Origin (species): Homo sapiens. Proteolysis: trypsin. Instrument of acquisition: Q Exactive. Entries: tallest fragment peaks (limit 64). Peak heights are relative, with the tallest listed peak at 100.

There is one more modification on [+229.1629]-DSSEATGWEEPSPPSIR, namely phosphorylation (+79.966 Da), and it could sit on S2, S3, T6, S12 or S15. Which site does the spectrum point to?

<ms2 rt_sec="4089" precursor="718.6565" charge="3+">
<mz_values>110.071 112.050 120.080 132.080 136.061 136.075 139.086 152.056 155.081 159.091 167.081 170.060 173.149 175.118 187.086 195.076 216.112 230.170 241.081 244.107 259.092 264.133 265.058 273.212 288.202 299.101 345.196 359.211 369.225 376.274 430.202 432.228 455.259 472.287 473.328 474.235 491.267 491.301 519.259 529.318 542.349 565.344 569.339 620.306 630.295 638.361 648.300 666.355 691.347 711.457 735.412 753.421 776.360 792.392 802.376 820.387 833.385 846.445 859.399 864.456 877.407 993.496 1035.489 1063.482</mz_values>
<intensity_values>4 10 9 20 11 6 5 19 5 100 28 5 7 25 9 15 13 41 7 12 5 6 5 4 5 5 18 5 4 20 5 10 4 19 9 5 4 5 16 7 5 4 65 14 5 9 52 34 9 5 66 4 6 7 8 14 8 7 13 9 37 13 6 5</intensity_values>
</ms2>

Site assignment: S12 ([+229.1629]-DSSEATGWEEPS[+79.9663]PPSIR). Placement on S12 fits y4 at 472.287 and y5 at 569.339; placement on S15 does not. Compatible with b6 at 820.387, y7 at 833.385 and b7 at 877.407: S12. Not compatible: T6. b3 at 519.259, b4 at 648.300 and b7 at 877.407 can be matched with the modification on S12, but not with it on S3.

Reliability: near certain
Peak identities:
| m/z | ion |
|---|---|
| 159.091 | imm W |
| 175.118 | y1 |
| 216.112 | internal-GW-CO |
| 230.170 | tag ion |
| 241.081 | internal-EE-H2O |
| 244.107 | internal-GW |
| 259.092 | internal-EE |
| 265.058 | internal-PS[+79.9663] |
| 288.202 | y2 |
| 345.196 | b1 |
| 432.228 | b2 |
| 455.259 | y4-NH3 |
| 472.287 | y4 |
| 491.267 | a3 |
| 519.259 | b3 |
| 569.339 | y5 |
| 620.306 | a4 |
| 630.295 | b4-H2O |
| 638.361 | y6-H3PO4 |
| 648.300 | b4 |
| 735.412 | y7-H3PO4 |
| 792.392 | a6 |
| 802.376 | b6-H2O |
| 820.387 | b6 |
| 833.385 | y7 |
| 859.399 | b7-H2O |
| 864.456 | y8-H3PO4 |
| 877.407 | b7 |
| 993.496 | y9-H3PO4 |
| 1035.489 | a8 |
| 1063.482 | b8 |